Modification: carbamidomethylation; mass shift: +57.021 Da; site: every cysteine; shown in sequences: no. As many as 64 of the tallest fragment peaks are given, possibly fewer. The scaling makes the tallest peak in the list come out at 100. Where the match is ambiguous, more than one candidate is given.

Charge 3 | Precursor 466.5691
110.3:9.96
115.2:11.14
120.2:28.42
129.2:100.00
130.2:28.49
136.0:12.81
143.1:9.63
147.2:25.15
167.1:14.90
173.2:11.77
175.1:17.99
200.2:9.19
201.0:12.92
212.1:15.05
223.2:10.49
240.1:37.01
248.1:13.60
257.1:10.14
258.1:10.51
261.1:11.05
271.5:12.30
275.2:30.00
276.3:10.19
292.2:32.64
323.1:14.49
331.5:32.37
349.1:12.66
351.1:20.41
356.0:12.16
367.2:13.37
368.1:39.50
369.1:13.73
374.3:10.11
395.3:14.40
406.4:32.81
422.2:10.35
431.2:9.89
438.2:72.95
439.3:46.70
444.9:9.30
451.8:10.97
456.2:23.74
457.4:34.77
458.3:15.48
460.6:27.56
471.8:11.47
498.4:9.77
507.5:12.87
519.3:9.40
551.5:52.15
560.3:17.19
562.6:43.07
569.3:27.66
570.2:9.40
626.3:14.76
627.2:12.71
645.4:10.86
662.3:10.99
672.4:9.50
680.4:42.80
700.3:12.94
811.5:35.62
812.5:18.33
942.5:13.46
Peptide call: QQQAMMELYKK
Estimated confidence: near certain
PTMs: none; Elemental formula: C60H100N16O18S2; Precursor error: +0.8 ppm; Bonds covered: 9 of 10; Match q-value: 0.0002; Neutral mass: 1396.685 Da; Residues whose order the peaks leave open: none
Fragment annotation: y1-H2O+ or b2++ at 129.2, Y immonium at 136.0, y1+ at 147.2, b2-NH3+ at 240.1, b2+ at 257.1, y2+ at 275.2, b3-H2O+ at 367.2, y6++ at 406.4, y3+ at 438.2, b4+ at 456.2, y7++ or b8-H2O++ at 471.8, y8++ at 507.5, y4+ at 551.5, b9++ at 562.6, b10++ or y10-H2O++ at 626.3, y5+ at 680.4, y6+ at 811.5, y6+ iso1 at 812.5, y7+ at 942.5

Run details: Organism(s): Methylorubrum extorquens PA1. Cells lysed in 8 M urea by sonication, reduced with TCEP, alkylated with iodoacetamide, trypsin-digested, C18-desalted; nanoLC on a 50 cm EASY-Spray C18 column, Orbitrap Fusion DDA top-speed with HCD and ion-trap MS2. Conditions of this sample: strain: PA1; material: bacterial cells. The proteins underwent trypsin digestion. Instrument: Orbitrap Fusion, HCD. Expect fragment mass errors of up to 0.5 m/z.